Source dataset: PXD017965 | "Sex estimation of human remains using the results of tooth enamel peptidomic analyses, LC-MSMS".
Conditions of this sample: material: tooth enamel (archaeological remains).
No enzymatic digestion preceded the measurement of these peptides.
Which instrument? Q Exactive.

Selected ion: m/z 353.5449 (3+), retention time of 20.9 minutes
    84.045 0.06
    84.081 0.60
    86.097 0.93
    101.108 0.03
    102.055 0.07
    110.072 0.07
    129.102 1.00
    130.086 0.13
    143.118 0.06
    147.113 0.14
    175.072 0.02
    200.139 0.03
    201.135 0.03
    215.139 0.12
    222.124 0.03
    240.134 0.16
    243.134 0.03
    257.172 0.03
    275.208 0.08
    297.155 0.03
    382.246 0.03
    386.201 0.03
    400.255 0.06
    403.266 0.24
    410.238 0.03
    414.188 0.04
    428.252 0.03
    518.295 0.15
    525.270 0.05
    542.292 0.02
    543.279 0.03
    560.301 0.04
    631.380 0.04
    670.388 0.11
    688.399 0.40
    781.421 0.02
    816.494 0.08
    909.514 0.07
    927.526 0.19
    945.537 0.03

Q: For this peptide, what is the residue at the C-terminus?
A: The residue is lysine (K).

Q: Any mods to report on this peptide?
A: No, there is none to report.

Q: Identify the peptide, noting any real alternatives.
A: LEKGLDGAKK
Confidence: firm

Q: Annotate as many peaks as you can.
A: y1-H2O 129.102 | imm L/I 86.097 | imm K-NH3 84.081 | y7 688.399 | y4 403.266 | y9-H2O 927.526 | y5 518.295 | y1 147.113 | y1-NH3 130.086 | a2 215.139 | y7-H2O 670.388 | y2 275.208 | y8 816.494 | imm E 102.055 | a4 400.255 | imm E-H2O 84.045 | y6 631.380 | int AK 200.139 | imm K 101.108 | y9 945.537 | b4 428.252 | b2 243.134 | b4-H2O 410.238

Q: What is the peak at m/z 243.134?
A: You are looking at b2 at m/z 243.134, which corresponds to the first 2 residues (LE), charge 1+.

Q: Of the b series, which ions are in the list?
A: b2 and b4.

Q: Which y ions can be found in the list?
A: y1, y2, y4, y5, y6, y7, y8 and y9.